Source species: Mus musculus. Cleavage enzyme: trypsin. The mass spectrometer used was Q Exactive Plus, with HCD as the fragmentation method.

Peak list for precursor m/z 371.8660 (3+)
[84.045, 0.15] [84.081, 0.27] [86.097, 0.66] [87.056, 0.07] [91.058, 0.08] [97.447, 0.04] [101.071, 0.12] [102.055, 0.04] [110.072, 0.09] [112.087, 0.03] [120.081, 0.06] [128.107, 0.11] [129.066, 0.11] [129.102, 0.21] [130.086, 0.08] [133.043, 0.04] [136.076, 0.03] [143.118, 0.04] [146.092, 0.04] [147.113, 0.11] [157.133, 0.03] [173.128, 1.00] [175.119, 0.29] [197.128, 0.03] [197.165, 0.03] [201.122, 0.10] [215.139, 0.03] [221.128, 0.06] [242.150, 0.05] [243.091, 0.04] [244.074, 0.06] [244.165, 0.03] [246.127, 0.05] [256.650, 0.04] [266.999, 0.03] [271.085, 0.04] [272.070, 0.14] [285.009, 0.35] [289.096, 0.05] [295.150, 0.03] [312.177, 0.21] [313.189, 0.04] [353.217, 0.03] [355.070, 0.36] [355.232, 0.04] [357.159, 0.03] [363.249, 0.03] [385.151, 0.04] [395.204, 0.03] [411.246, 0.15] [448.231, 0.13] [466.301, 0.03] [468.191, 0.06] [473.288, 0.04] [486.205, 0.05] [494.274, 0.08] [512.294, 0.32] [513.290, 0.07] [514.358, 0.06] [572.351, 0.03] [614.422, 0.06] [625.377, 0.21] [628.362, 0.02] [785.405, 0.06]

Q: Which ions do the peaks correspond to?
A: y1+ +R = 175.119, y2+ +H = 312.177, y3+ +V = 411.246, y4+ +T = 512.294, y4++ = 256.650, y5+ +L = 625.377, y5++ = 313.189, y6+ +C[Carbamidomethyl] = 785.405, b2+ +SI = 201.122, y2-NH3+ = 295.150, y7-H2O++ = 448.231, a2+ = 173.128, internal LT-H2O = 197.128, internal LT = 215.139, internal IQ = 242.150, internal QC[Carbamidomethyl] = 289.096, immonium Q-NH3 = 84.045, immonium L/I = 86.097, immonium Q = 101.071, immonium H = 110.072, immonium R-NH3 = 112.087, immonium C(cam) = 133.043

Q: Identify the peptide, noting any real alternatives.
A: SIQC[Carbamidomethyl]LTVHR (prob. 99%)

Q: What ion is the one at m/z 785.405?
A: m/z 785.405: y6+, the last 6 residues (CLTVHR), charge 1+.

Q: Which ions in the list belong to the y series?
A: y1, y2, y3, y4, y5 and y6.

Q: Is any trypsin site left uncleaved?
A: Missed cleavages: none.

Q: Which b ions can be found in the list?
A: b2.